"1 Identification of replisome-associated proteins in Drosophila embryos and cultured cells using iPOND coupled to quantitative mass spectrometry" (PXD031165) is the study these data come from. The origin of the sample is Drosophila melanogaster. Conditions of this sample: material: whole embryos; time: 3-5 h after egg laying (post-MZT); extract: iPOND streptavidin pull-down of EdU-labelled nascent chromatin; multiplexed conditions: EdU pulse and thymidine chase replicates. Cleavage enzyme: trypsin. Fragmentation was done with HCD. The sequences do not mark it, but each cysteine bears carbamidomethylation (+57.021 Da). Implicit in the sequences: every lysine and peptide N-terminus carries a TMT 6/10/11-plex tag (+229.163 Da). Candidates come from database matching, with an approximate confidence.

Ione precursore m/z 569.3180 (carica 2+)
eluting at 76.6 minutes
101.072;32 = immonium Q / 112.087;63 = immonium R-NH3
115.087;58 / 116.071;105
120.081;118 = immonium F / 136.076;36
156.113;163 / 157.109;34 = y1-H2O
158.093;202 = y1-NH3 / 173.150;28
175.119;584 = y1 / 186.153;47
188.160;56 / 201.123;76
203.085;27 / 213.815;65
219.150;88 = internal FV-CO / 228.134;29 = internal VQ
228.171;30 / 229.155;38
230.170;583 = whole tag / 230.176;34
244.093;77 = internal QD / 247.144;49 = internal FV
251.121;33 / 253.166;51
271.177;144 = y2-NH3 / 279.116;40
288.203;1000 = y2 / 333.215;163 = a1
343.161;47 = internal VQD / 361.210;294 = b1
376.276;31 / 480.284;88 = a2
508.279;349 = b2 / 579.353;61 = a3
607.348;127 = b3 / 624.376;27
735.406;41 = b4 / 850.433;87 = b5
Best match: MFVQDLR - near certain
PTMs: only the fixed ones | Chemical formula: C48[13C]4H85N12[15N]O13S | Theoretical neutral mass: 1136.6215 Da | Precursor error: -0.1 ppm | Intensity explained: 82% | Protein's organism: Drosophila melanogaster | Stretches of unproven order: none